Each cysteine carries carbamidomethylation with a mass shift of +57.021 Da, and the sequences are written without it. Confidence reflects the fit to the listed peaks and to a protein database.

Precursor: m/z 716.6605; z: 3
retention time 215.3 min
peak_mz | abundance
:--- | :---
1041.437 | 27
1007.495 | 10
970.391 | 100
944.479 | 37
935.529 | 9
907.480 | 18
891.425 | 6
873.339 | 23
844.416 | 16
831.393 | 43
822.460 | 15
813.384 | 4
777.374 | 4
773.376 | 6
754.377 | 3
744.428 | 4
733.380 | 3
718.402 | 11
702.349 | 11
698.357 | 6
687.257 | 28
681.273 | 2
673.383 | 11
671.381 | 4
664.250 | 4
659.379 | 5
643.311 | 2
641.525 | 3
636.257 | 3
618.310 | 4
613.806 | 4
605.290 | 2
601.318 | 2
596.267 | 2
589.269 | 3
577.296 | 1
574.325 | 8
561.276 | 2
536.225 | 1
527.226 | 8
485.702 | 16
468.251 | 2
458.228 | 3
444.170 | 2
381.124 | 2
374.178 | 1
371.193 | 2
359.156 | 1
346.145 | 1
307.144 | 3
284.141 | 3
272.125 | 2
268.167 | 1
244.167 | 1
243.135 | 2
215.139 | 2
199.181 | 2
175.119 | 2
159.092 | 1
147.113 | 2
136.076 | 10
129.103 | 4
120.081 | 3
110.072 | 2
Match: DKDVMLEIYAPWCGYCK, high
Intensity explained: 64%; Backbone bonds with an ion: 13 of 16; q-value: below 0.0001; Protein: Protein disulfide-isomerase (BN1205_009420, A0A0F7UU04); Organism: Toxoplasma gondii; Observed mass: 2146.960 Da; Stretches of unproven order: D1-D3, G14-Y15
Marked peaks:
y1: 147.11
y2: 307.14
y4: 527.23
y5: 687.26
y6: 873.34
y7: 970.39
y7++: 485.70
y8: 1041.44
b3: 359.16
b4: 458.23
b5: 589.27
b6: 702.35
b7: 831.39
b8: 944.48
y1-H2O: 129.10
b7-H2O: 813.38
internal LE-CO: 215.14
internal LE: 243.14
internal PW: 284.14
internal DVM: 346.15
internal MLE: 374.18
internal CGY: 381.12
internal PWC: 444.17
imm. Y: 136.08
imm. W: 159.09

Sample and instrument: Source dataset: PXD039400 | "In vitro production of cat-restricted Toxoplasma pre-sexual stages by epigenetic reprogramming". Organisms in this study: Homo sapiens and Toxoplasma gondii RH. The peptides come from proteins digested with trypsin. The spectra were recorded on Q Exactive HF.